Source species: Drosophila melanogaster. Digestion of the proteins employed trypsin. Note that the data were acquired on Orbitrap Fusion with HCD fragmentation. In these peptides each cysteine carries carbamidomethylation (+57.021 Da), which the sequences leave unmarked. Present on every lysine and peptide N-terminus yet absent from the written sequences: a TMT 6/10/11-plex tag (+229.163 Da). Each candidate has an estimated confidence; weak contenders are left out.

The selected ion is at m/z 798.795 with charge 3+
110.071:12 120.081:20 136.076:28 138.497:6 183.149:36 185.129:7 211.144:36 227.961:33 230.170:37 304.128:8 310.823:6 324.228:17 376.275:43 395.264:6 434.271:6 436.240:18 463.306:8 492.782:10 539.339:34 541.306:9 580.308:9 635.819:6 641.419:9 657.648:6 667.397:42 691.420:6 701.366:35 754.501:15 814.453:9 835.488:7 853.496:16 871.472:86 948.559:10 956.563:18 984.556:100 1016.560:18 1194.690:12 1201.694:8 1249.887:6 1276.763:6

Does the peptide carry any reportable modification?
Negative.

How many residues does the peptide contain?
Its length is 18 residues.

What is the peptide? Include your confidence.
GPSTELGLPILAYSVQYK, 0.99

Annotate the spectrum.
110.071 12 ?
120.081 20 ?
136.076 28 imm Y
138.497 6 ?
183.149 36 internal-LP-CO
185.129 7 internal-LA
211.144 36 internal-LP
227.961 33 ?
230.170 37 intact tag
304.128 8 ?
310.823 6 ?
324.228 17 internal-LPI
376.275 43 y1
395.264 6 internal-PILA
434.271 6 ?
436.240 18 ?
463.306 8 ?
492.782 10 ?
539.339 34 y2
541.306 9 ?
580.308 9 ?
635.819 6 ?
641.419 9 ?
657.648 6 ?
667.397 42 y3
691.420 6 ?
701.366 35 b5
754.501 15 ?
814.453 9 b6
835.488 7 y5-H2O
853.496 16 y5
871.472 86 b7
948.559 10 ?
956.563 18 a8
984.556 100 b8
1016.560 18 y6
1194.690 12 b10
1201.694 8 ?
1249.887 6 ?
1276.763 6 ?

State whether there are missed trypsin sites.
Count: 0.